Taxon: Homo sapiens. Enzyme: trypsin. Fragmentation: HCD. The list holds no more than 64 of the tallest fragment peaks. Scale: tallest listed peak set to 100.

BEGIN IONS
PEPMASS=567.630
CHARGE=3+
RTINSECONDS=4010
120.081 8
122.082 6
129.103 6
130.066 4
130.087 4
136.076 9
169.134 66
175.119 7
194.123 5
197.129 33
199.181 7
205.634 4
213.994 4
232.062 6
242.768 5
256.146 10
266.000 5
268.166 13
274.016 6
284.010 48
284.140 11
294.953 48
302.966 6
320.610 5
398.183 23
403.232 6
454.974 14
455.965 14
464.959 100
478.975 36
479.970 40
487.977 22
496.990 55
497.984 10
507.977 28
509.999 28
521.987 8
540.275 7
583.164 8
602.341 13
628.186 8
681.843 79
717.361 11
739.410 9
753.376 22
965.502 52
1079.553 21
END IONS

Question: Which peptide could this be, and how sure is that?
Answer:
1. PVAAPWNPEHWLQR | 99%

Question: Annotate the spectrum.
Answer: 681.843 -> y10(2+), 169.134 -> a2, 965.502 -> y7, 197.129 -> b2, 398.183 -> internal PWN, 1079.553 -> y8, 268.166 -> b3, 602.341 -> y4, 717.361 -> y11(2+), 739.410 -> y5, 175.119 -> y1, 540.275 -> y8(2+)